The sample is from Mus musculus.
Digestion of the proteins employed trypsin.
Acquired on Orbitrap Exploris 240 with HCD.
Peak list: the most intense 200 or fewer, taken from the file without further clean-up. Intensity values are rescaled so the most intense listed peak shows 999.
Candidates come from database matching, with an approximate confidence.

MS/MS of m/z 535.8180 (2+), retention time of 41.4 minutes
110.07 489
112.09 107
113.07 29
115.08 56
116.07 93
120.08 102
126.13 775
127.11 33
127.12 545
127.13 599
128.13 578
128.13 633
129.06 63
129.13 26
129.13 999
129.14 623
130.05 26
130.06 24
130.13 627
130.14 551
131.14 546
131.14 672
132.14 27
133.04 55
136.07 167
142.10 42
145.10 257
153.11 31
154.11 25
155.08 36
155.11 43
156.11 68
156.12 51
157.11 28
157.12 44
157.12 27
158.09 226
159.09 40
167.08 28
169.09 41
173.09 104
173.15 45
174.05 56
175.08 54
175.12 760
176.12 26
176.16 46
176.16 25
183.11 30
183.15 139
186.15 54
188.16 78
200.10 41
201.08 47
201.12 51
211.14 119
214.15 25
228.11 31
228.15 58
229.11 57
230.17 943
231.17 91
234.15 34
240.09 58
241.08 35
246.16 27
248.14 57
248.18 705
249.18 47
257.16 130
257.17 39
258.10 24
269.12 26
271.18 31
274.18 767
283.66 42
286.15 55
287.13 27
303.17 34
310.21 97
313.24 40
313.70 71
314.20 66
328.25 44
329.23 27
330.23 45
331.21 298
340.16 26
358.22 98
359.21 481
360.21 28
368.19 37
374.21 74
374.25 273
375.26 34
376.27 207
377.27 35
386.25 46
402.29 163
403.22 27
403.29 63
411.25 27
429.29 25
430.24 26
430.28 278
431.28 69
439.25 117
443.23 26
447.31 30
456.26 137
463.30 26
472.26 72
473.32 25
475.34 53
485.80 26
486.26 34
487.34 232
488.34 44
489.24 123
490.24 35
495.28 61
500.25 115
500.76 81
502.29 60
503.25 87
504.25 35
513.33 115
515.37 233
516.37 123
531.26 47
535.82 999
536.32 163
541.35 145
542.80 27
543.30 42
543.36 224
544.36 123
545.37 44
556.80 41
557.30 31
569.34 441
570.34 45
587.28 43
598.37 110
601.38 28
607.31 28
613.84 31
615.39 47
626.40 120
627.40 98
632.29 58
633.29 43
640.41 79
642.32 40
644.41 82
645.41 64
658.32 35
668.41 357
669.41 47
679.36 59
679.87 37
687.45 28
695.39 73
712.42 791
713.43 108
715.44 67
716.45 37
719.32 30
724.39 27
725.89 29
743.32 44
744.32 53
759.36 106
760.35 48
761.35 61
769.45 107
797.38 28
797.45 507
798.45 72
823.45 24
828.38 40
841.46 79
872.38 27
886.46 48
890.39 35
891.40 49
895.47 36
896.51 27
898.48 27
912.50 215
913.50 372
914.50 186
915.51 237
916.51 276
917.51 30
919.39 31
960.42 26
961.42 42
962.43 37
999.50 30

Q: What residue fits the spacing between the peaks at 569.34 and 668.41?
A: Peak-to-peak difference 99.07; matches valine (V), residue mass 99.07.

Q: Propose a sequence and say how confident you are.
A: [TMT6plex]-EPIVEVR (0.99)

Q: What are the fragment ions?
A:
- 112.09: immonium R-NH3
- 126.13: tag reporter
- 127.12: tag reporter
- 127.13: tag reporter
- 128.13: tag reporter
- 128.13: tag reporter
- 129.13: tag reporter
- 129.13: tag reporter
- 129.14: tag reporter
- 130.13: tag reporter
- 130.14: tag reporter
- 131.14: tag reporter
- 131.14: tag reporter
- 132.14: tag reporter 13C
- 157.11: y1-H2O
- 158.09: y1-NH3
- 175.12: y1
- 176.12: y1 13C
- 230.17: cleaved tag
- 231.17: cleaved tag 13C
- 257.16: y2-NH3
- 274.18: y2
- 310.21: internal PIV
- 331.21: a1
- 359.21: b1
- 360.21: b1 13C
- 403.22: y3
- 439.25: internal PIVE
- 456.26: b2
- 502.29: y4
- 535.82: precursor++
- 536.32: precursor++ 13C
- 541.35: a3
- 569.34: b3
- 570.34: b3 13C
- 640.41: a4
- 668.41: b4
- 669.41: b4 13C
- 695.39: y6-NH3
- 712.42: y6
- 713.43: y6 13C
- 769.45: a5
- 797.45: b5
- 798.45: b5 13C
- 896.51: b6

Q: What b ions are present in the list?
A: b1, b2, b3, b4, b5 and b6.

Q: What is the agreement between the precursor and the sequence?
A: Error -11.2 ppm vs. calculated m/z 535.8240.